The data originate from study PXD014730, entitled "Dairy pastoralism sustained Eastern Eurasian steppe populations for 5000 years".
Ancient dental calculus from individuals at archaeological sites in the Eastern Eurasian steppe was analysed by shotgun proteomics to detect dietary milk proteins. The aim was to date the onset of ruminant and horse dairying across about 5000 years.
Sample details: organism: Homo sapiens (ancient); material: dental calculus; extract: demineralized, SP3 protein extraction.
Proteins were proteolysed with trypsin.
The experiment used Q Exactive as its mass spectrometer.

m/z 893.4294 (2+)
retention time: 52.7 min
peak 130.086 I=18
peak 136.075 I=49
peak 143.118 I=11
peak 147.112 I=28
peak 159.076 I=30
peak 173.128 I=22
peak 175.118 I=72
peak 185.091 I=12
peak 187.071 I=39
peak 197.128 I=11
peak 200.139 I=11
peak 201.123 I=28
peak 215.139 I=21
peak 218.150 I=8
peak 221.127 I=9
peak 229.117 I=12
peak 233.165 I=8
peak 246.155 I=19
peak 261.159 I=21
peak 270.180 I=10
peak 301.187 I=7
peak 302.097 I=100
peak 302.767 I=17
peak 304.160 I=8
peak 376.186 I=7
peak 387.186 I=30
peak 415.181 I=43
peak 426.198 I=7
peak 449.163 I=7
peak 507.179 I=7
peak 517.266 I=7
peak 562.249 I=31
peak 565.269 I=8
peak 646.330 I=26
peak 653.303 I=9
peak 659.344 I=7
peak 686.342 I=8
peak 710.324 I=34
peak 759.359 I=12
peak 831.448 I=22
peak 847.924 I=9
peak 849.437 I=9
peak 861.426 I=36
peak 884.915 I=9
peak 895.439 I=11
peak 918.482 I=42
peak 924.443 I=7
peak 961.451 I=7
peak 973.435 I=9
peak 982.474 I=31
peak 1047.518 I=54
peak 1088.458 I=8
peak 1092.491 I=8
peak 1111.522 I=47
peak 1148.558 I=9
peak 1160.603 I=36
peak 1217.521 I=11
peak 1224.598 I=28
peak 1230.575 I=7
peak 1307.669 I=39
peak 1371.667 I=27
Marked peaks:
175.118 → y_1
246.155 → y_2
653.303 → y_5
710.324 → y_6
895.439 → y_8
982.474 → y_9
1111.522 → y_10
1224.598 → y_11
1371.667 → y_12
686.342 → y_12^2
187.071 → b_2
302.097 → b_3
415.181 → b_4
562.249 → b_5
646.330 → y_6-64
831.448 → y_8-64
918.482 → y_9-64
1047.518 → y_10-64
1160.603 → y_11-64
1307.669 → y_12-64
159.076 → a_2
387.186 → a_4
861.426 → precursor-64^2
884.915 → precursor-17^2
201.123 → DI-28 internal
229.117 → DI internal
233.165 → IF-28 internal
261.159 → IF internal
376.186 → DIF internal
136.075 → Imm-Y
Plausible peptides:
1. DADIFIESGKGPM(+15.99)YAR | 0.99
Theoretical neutral mass: 1784.8403 Da; Mass error: +2.2 ppm; Matched intensity: 74%; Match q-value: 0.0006